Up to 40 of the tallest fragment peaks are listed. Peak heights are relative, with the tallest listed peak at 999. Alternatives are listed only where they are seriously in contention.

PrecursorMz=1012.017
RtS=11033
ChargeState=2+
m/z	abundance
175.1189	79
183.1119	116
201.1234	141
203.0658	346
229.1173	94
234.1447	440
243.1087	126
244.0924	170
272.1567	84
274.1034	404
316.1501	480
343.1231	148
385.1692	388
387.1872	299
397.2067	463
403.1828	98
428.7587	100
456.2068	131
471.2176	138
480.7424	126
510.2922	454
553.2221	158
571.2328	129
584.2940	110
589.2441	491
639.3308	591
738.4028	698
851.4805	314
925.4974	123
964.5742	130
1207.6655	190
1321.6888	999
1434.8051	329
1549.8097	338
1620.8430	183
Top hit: SDLSADINENLIVELYSK
ID confidence: 99%
Chemical formula: C88H143N21O33
Calculated mass: 2022.0157 Da
Share of listed intensity explained: 89%
Bonds covered: 14 of 17
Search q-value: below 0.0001
Protein: Small ribosomal subunit protein uS4 (rpsD, O52759)
Peak identities: y2 at 234.14, y3 at 397.21, y4 at 510.29, y5 at 639.33, y6 at 738.40, y7 at 851.48, y8 at 964.57, y10 at 1207.67, y11 at 1321.69, y12 at 1434.81, y13 at 1549.81, y14 at 1620.84, b2 at 203.07, b3 at 316.15, b4 at 403.18, b6 at 589.24, b4-18 at 385.17, b5-18 at 456.21, b6-18 at 571.23, internal LS-18 at 183.11, internal LS at 201.12, internal DL at 229.12, internal NE at 244.09, internal SAD at 274.10, internal DLSA at 387.19, internal INEN at 471.22

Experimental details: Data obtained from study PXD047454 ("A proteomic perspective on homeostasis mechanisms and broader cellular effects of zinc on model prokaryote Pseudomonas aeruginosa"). The sample comes from Pseudomonas aeruginosa PAO1. Proteomic study of how zinc availability affects Pseudomonas aeruginosa, comparing cultures grown in M9 minimal medium with or without 14.2 µM added Zn2+. Strain MPAO1 and a cntM knockout unable to make the zinc-complexing metabolite pseudopaline were used, with biological triplicates analysed by both DDA and DIA. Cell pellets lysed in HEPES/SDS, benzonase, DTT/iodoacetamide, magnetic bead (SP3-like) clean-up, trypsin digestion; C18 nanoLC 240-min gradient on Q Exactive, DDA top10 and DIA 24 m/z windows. Sample details: material: cells; medium: M9 minimal medium; time: 16 h (mid-log phase). The protease used was trypsin. The measurements were made on Q Exactive.